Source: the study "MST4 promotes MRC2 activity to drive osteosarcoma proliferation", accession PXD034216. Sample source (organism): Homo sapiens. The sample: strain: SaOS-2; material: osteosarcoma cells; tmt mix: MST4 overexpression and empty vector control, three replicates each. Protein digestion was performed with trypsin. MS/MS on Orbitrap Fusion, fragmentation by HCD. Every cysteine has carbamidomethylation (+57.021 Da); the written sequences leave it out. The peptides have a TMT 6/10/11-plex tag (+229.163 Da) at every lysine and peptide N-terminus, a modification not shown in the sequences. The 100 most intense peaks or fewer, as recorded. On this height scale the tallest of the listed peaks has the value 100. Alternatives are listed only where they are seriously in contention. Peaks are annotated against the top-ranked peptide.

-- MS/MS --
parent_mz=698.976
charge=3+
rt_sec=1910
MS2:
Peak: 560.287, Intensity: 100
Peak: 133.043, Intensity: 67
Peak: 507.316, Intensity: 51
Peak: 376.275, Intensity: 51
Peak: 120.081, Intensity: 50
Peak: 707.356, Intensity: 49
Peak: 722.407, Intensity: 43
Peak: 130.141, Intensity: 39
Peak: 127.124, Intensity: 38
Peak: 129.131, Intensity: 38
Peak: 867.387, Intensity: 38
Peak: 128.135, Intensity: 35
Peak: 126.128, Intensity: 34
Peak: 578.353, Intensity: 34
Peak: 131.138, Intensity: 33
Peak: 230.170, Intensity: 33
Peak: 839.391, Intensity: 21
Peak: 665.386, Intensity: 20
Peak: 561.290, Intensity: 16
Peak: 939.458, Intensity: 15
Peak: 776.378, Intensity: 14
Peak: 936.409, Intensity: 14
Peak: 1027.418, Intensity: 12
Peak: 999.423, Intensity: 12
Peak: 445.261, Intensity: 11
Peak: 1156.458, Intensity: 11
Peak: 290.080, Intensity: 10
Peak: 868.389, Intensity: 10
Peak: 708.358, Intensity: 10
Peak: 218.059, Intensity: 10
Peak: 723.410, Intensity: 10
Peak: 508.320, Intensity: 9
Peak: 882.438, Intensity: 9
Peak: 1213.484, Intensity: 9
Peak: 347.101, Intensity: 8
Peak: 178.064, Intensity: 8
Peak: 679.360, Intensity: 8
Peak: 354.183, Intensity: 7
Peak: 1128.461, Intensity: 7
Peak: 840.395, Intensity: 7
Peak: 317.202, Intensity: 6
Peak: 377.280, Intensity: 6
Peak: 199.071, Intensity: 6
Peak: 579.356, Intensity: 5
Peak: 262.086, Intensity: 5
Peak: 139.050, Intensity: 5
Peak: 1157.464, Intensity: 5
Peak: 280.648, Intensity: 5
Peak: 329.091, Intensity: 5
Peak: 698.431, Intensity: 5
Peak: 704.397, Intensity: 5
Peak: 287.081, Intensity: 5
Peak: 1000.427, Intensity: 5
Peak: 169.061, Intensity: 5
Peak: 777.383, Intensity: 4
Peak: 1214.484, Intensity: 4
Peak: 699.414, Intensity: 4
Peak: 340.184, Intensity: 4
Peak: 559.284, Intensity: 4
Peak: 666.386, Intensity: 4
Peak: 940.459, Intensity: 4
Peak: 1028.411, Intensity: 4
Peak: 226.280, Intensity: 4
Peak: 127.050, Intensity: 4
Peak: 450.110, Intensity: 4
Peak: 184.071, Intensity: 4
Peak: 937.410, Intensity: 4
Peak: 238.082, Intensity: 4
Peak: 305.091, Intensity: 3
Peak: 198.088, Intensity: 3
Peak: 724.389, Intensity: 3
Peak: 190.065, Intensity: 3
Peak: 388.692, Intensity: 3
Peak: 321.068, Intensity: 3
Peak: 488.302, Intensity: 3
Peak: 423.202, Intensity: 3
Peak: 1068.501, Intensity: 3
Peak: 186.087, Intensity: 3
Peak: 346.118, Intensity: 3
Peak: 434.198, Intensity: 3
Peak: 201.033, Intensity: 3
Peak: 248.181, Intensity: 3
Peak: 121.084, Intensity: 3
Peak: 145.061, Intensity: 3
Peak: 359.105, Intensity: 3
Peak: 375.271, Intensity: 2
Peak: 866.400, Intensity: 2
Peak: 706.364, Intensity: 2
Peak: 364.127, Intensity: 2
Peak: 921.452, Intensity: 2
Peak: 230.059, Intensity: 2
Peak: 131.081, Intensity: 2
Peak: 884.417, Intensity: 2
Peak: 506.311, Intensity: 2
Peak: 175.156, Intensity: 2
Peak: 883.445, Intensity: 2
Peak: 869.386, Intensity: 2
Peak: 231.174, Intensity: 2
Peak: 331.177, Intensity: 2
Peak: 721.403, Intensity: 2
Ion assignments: 376.275 y1, 507.316 y2, 578.353 y3, 665.386 y4, 722.407 y5, 882.438 y6, 939.458 y7, 1068.501 y8, 317.202 b1, 445.261 b2, 560.287 b3, 707.356 b4, 867.387 b5, 1027.418 b6, 1156.458 b7, 1213.484 b8, 704.397 y5-H2O, 921.452 y7-H2O, 679.360 a4, 839.391 a5, 999.423 a6, 1128.461 a7, 127.050 int. GS-H2O, 145.061 int. GS, 190.065 int. GC-CO, 218.059 int. GC, 262.086 int. CE-CO, 287.081 int. CGS-H2O, 290.080 int. CE, 305.091 int. CGS, 321.068 int. CC, 329.091 int. CEG-H2O, 347.101 int. CEG, 450.110 int. CCE, 120.081 F immonium, 133.043 C(cam) immonium, 230.170 intact tag, 126.128 reporter ion, 127.124 reporter ion, 128.135 reporter ion, 129.131 reporter ion, 130.141 reporter ion, 131.138 reporter ion, 121.084 F immonium M+1, 231.174 intact tag M+1, 377.280 y1 M+1, 508.320 y2 M+1, 561.290 b3 M+1, 579.356 y3 M+1, 666.386 y4 M+1, 708.358 b4 M+1, 723.410 y5 M+1, 840.395 a5 M+1, 868.389 b5 M+1, 869.386 b5 M+2, 883.445 y6 M+1, 940.459 y7 M+1, 1000.427 a6 M+1, 1157.464 b7 M+1, 1214.484 b8 M+1
Candidate: SQDFCCEGCGSAMK (99%)
Elemental formula: C78[13C]8H137N21[15N]2O29S4 | Monoisotopic mass: 2093.9044 Da | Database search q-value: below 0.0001 | Protein match: Ubiquitin-conjugating enzyme E2 J1 (UBE2J1, Q9Y385) | Taxon: Homo sapiens | Residues the ladder does not order: none